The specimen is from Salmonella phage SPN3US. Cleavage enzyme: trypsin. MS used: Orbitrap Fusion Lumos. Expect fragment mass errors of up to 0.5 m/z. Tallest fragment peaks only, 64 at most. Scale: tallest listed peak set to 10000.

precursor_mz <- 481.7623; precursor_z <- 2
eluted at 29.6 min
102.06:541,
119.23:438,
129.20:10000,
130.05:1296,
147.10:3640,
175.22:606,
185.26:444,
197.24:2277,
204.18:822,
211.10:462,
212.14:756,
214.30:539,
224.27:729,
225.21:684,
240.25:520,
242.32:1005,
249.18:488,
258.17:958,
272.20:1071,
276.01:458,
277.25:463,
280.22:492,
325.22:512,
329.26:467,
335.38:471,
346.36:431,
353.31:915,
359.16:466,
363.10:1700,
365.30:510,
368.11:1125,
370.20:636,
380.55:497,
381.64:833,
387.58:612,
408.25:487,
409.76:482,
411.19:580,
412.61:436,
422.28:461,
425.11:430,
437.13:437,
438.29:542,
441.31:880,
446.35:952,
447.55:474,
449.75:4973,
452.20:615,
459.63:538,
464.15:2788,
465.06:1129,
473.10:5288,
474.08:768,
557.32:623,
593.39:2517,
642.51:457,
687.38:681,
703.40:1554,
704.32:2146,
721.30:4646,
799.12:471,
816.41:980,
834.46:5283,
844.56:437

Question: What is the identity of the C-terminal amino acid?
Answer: The residue is lysine (K).

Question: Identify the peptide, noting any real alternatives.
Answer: KIQTESEK
Reliability: confident

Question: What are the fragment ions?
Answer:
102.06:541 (?),
119.23:438 (?),
129.20:10000 (y(1)-18),
130.05:1296 (?),
147.10:3640 (y(1)),
175.22:606 (?),
185.26:444 (?),
197.24:2277 (?),
204.18:822 (?),
211.10:462 (?),
212.14:756 (?),
214.30:539 (?),
224.27:729 (b(2)-18),
225.21:684 (?),
240.25:520 (?),
242.32:1005 (b(2)),
249.18:488 (?),
258.17:958 (y(2)-18),
272.20:1071 (?),
276.01:458 (?),
277.25:463 (?),
280.22:492 (?),
325.22:512 (?),
329.26:467 (?),
335.38:471 (?),
346.36:431 (?),
353.31:915 (b(3)-17),
359.16:466 (?),
363.10:1700 (y(3)),
365.30:510 (?),
368.11:1125 (?),
370.20:636 (b(3)),
380.55:497 (?),
381.64:833 (?),
387.58:612 (?),
408.25:487 (?),
409.76:482 (?),
411.19:580 (?),
412.61:436 (?),
422.28:461 (?),
425.11:430 (?),
437.13:437 (?),
438.29:542 (?),
441.31:880 (?),
446.35:952 (?),
447.55:474 (?),
449.75:4973 (?),
452.20:615 (?),
459.63:538 (?),
464.15:2788 (?),
465.06:1129 (?),
473.10:5288 (precursor-18^2),
474.08:768 (?),
557.32:623 (?),
593.39:2517 (y(5)),
642.51:457 (?),
687.38:681 (b(6)),
703.40:1554 (y(6)-18),
704.32:2146 (y(6)-17),
721.30:4646 (y(6)),
799.12:471 (?),
816.41:980 (b(7)),
834.46:5283 (y(7)),
844.56:437 (?)

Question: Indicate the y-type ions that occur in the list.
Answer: y1, y3, y5, y6 and y7.

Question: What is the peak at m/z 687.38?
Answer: m/z 687.38 is labelled b(6), which refers to the first 6 residues (KIQTES), charge 1+.

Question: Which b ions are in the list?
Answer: b2, b3, b6 and b7.

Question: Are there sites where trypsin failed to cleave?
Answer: Missed cleavages: 1; C-terminal to K1.